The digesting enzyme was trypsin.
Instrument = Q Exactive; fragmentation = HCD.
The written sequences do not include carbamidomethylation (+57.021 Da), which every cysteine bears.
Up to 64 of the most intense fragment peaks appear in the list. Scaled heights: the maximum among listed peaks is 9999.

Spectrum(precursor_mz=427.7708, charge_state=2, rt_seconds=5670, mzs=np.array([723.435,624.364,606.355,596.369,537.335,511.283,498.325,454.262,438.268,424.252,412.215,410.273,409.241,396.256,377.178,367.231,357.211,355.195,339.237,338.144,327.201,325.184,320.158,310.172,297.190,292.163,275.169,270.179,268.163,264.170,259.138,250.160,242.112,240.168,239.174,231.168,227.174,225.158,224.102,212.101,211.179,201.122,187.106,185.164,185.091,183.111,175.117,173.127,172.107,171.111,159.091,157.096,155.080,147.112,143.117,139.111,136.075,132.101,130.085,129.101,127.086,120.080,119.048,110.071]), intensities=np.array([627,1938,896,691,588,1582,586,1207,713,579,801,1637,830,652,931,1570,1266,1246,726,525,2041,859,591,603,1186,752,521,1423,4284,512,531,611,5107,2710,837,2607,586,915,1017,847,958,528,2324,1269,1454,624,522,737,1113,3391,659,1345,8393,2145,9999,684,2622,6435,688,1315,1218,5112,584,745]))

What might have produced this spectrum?
GLVSPGIVL (almost certain)

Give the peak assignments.
143.117  a2
132.101  y1
242.112  int(SPG)
268.163  int(PGI)
171.111  b2
231.168  y2
624.364  b7
511.283  b6
367.231  int(PGIV)
270.179  b3
357.211  b4
355.195  int(SPGI)
454.262  b5
224.102  int(SPG-18)
606.355  b7-18
596.369  a7
723.435  b8
498.325  y5